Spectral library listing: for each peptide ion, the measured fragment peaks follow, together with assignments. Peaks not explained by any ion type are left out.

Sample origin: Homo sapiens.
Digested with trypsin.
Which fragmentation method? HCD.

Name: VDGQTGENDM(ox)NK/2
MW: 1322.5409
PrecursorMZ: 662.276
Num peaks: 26
101.071 8 imm Q
129.102 31 y1-H2O
147.113 15 y1
186.087 22 internal-GQ
187.107 24 a2
215.102 55 b2
261.155 20 y2
272.122 5 b3
301.113 16 internal-DGQ
372.186 5 a4
382.173 7 b4-H2O
400.180 17 b4
408.190 8 y3
483.221 7 b5-H2O
523.219 9 y4
526.718 7 y9^2
546.229 7 y10-H2O^2
546.717 20 y10-NH3^2
604.228 6 y11-NH3^2
637.259 24 y5
766.298 17 y6
823.322 90 y7
860.368 23 y8-CH4SO
924.370 100 y8
1092.422 7 y10-NH3
1109.434 20 y10
Conf.: 99%

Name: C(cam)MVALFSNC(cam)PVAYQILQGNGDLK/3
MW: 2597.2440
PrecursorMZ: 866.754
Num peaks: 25
197.128 18 internal-PV
207.113 14 internal-FS-CO
235.107 17 internal-FS
242.149 18 internal-QI
260.196 53 y2
264.083 35 a2
268.165 21 internal-PVA
292.077 59 b2
292.130 34 internal-YQ
357.159 14 internal-C(cam)PV
391.147 77 b3
432.246 13 y4
462.184 49 b4
575.265 44 b5
586.284 11 y6-NH3
603.308 86 y6
713.356 19 y7-H2O
714.340 56 y7-NH3
722.334 19 b6
731.368 22 y7
844.454 100 y8
957.534 49 y9
1083.441 21 b9
1248.657 22 y11
1319.698 18 y12
Conf.: 99%

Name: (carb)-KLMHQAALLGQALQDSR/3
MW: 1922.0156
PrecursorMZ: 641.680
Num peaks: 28
101.071 34 imm Q
110.072 48 imm H
112.087 10 imm R-NH3
143.118 24 internal-LG-CO
158.092 22 y1-NH3
171.112 8 internal-LG
175.119 49 y1
186.087 19 internal-GQ
242.149 9 internal-LQ
257.123 11 internal-GQA
262.151 100 y2
299.171 8 internal-LGQ
341.179 15 b5^2
376.698 17 b6^2
377.179 9 y3
398.219 12 b3-H2O
412.215 24 b7^2
468.756 8 b8^2
505.237 18 y4
553.293 15 b4
618.321 25 y5
689.356 33 y6
800.384 7 y7-NH3
823.424 17 b7
857.410 11 y8-NH3
874.437 56 y8
936.512 13 b8
987.526 13 y9
Conf.: 99%

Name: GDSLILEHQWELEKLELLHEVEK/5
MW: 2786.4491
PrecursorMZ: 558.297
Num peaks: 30
110.071 37 imm H
129.102 53 y1-H2O
130.086 19 y1-NH3
145.060 32 a2
147.112 31 y1
173.055 61 b2
258.143 16 y2-H2O
260.087 33 b3
321.164 16 y5^2
355.160 28 b4-H2O
375.222 15 y3
493.953 17 y12^3
504.268 32 y4
554.701 18 prec-H2O^5
554.892 37 prec-NH3^5
555.309 22 y9^2
619.364 18 y10^2
619.862 19 y10^2+i
641.324 53 y5
687.363 53 y16^3
730.374 36 y17^3
740.423 22 y12^2
754.402 23 y6
768.072 100 y18^3
805.767 76 y19^3
867.491 23 y7
897.978 19 y14^2
898.486 27 y14^2+i
996.529 29 y8
1109.622 25 y9
Conf.: 99%

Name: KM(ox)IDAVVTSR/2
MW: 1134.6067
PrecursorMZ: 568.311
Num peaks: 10
175.119 14 y1
212.140 37 b2-CH4SO
363.198 12 y3
462.269 41 y4
561.340 38 y5
632.373 100 y6
747.398 73 y7
860.481 100 y8
943.520 87 y9-CH4SO
1007.528 14 y9
Conf.: 99%